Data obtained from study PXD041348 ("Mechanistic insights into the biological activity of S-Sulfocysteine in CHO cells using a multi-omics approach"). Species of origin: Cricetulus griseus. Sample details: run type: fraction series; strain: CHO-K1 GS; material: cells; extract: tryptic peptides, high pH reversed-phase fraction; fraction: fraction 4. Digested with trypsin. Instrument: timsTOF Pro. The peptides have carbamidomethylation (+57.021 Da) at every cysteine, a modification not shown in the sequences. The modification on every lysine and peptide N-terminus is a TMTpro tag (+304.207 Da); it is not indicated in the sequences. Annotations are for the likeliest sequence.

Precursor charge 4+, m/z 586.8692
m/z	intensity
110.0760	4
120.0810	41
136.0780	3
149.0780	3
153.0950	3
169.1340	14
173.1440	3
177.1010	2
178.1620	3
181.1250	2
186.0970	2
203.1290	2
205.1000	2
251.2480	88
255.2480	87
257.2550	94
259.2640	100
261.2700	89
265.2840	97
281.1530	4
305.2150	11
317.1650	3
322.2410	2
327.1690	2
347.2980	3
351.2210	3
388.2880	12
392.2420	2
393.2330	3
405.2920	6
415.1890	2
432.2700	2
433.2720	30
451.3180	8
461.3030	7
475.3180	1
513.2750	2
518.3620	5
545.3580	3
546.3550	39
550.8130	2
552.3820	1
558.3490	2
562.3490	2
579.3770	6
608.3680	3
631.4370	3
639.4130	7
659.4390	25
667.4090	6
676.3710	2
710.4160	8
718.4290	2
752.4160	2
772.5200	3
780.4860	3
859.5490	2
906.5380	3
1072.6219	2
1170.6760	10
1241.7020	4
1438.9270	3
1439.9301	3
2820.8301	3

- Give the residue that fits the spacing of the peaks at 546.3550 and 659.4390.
  The separation is 113.0840, consistent with leucine or isoleucine (L/I) at residue mass 113.0841.

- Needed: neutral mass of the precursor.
  2343.448 Da, which is the difference m/z − 1.00728 multiplied by 4.

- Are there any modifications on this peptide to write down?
  No modification to report.

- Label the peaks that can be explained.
  451.3180 y1 +K, 579.3770 y2 +Q, 710.4160 y3 +M, 906.5380 y5 +PV, 433.2720 b1 +Q, 546.3550 b2 +L, 659.4390 b3 +L, 772.5200 b4 +L, 859.5490 b5 +S, 1438.9270 b7 +FK, 562.3490 y2-NH3, 518.3620 a2, 120.0810 Imm-F, 305.2150 tag ion, 1439.9301 b7+i

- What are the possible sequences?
  QLLLSFKPVMQK
Estimated probability: 0.99